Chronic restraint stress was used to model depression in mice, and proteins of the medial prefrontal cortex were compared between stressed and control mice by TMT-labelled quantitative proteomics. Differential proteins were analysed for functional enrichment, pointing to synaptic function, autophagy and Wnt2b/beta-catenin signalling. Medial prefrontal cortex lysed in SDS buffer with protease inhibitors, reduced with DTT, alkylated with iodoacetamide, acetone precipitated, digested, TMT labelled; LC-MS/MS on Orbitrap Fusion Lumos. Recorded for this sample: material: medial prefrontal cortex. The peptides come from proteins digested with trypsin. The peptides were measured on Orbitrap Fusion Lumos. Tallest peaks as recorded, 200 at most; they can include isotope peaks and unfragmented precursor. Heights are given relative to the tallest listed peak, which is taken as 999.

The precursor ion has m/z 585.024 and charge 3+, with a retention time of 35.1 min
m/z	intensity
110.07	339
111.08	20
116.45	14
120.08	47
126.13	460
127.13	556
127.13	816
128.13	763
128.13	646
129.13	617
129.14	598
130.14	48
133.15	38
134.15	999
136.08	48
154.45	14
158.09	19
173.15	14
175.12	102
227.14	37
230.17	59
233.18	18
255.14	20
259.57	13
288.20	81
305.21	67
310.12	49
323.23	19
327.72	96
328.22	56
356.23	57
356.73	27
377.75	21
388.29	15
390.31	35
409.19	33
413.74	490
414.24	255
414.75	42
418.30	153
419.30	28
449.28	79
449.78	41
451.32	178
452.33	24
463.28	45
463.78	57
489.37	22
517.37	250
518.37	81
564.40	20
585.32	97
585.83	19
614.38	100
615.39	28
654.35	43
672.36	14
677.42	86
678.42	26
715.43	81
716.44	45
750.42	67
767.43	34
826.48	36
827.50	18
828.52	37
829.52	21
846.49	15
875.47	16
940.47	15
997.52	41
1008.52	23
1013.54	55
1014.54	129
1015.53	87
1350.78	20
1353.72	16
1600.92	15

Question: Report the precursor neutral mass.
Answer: 1752.050 Da, i.e. (m/z − 1.00728) × 3.

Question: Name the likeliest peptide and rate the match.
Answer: [+304.2071]-IVHGDVLTYK[+304.2071], 99%

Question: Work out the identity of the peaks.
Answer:
110.07  imm. H
111.08  imm. H M+1
126.13  reporter ion
127.13  reporter ion
127.13  reporter ion
128.13  reporter ion
128.13  reporter ion
129.13  reporter ion
129.14  reporter ion
130.14  reporter ion
133.15  reporter ion
134.15  reporter ion
136.08  imm. Y
305.21  cleaved tag
310.12  internal-HGD
327.72  b3(2+)
328.22  b3(2+) M+1
356.23  b4(2+)
356.73  b4(2+) M+1
390.31  a1
409.19  internal-VHGD
413.74  b5(2+)
414.24  b5(2+) M+1
414.75  b5(2+) M+2
418.30  b1
419.30  b1 M+1
451.32  y1
452.33  y1 M+1
463.28  b6(2+)
489.37  a2
517.37  b2
518.37  b2 M+1
614.38  y2
615.39  y2 M+1
715.43  y3
716.44  y3 M+1
826.48  b5
828.52  y4
829.52  y4 M+1

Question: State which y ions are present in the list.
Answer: y1, y2, y3 and y4.

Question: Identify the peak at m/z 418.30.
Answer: Ion b1 is the peak at m/z 418.30: the first residue (I), charge 1+.

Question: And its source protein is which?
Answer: Dimethyladenosine transferase 1, mitochondrial (Tfb1m, Q8JZM0), residues 107 to 116.